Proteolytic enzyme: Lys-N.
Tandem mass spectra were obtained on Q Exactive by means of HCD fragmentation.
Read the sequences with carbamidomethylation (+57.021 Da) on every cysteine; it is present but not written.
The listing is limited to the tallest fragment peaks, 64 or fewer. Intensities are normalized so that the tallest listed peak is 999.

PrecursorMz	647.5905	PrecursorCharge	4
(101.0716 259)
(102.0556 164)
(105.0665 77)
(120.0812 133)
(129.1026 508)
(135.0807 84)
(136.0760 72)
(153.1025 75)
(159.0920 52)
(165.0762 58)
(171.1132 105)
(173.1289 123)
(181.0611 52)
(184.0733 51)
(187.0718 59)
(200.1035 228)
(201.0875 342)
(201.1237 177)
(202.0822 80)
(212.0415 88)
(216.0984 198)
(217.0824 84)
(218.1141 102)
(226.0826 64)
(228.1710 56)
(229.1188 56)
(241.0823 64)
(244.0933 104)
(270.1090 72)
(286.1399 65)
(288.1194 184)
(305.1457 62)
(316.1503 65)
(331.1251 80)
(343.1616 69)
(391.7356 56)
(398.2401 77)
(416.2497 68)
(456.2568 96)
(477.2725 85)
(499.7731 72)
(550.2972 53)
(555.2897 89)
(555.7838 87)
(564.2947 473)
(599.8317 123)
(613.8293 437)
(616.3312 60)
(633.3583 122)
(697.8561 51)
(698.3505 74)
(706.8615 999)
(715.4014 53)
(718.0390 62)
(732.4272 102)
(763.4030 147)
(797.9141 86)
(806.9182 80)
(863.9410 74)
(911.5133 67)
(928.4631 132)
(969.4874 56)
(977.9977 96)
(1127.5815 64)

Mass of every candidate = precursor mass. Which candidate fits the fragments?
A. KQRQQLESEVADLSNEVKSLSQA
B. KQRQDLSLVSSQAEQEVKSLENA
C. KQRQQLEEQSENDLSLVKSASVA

Selected: A, KQRQQLESEVADLSNEVKSLSQA.

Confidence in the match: 99%
Peak assignments: 706.8615 b12++, 564.2947 b9++, 613.8293 b10++, 201.0875 y2-NH3, 101.0716 imm(Q), 200.1035 y2-H2O, 216.0984 int SQ, 288.1194 y3-NH3, 201.1237 int LS, 102.0556 imm(E), 763.4030 b13++, 928.4631 b16++, 173.1289 int LS-CO, 633.3583 y6, 171.1132 int VA, 244.0933 int NE, 732.4272 y7, 218.1141 y2, 456.2568 b7++, 977.9977 b17++, 555.2897 b9-H2O++, 555.7838 b9-NH3++, 797.9141 b14-H2O++, 217.0824 int ES, 202.0822 int SN, 806.9182 b14++, 331.1251 int SNE, 863.9410 b15++, 698.3505 b12-NH3++, 499.7731 b8++, 343.1616 int NEV, 416.2497 int KSLS, 911.5133 b7, 316.1503 int SEV, 286.1399 int VAD, 1127.5815 b9, 226.0826 int NE-H2O, 305.1457 y3, 616.3312 y6-NH3, 187.0718 int AD, 391.7356 b6++, 229.1188 int EV, 228.1710 int VK, 969.4874 b17-NH3++, 715.4014 y7-NH3, 697.8561 b12-H2O++, 184.0733 int SN-H2O